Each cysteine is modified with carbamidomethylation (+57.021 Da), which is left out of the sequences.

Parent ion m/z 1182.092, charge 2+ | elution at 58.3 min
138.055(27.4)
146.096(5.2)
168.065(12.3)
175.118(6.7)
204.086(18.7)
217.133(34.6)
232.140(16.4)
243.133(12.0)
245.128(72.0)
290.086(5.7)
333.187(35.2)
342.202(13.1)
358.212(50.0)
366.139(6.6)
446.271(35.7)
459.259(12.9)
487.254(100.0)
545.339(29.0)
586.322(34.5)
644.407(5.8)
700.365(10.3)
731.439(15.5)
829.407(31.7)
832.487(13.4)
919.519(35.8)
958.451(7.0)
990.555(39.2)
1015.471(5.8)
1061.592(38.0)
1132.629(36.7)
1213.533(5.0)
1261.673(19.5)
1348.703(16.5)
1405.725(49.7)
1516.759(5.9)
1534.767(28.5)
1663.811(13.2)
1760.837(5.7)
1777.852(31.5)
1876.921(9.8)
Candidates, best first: {"(+26.02)-AFLEVNEEGSEAAASTSVVITGR": 0.90}
Intensity explained: 92%
Bond coverage: 21 of 22
Fragment ions:
m/z 175.118: y1
m/z 217.133: a2
m/z 232.140: y2
m/z 243.133: internal LE
m/z 245.128: b2
m/z 333.187: y3
m/z 342.202: internal LEV
m/z 358.212: b3
m/z 446.271: y4
m/z 459.259: a4
m/z 487.254: b4
m/z 545.339: y5
m/z 586.322: b5
m/z 644.407: y6
m/z 700.365: b6
m/z 731.439: y7
m/z 829.407: b7
m/z 832.487: y8
m/z 919.519: y9
m/z 958.451: b8
m/z 990.555: y10
m/z 1015.471: b9
m/z 1061.592: y11
m/z 1132.629: y12
m/z 1213.533: b11-H2O
m/z 1261.673: y13
m/z 1348.703: y14
m/z 1405.725: y15
m/z 1516.759: y16-H2O
m/z 1534.767: y16
m/z 1663.811: y17
m/z 1760.837: y18-NH3
m/z 1777.852: y18
m/z 1876.921: y19

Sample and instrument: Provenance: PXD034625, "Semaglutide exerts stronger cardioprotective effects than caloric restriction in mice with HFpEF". This one is from Mus musculus. Recorded for this sample: material: blood plasma. Protein digestion was performed with trypsin. The technique used to fragment the peptides was HCD.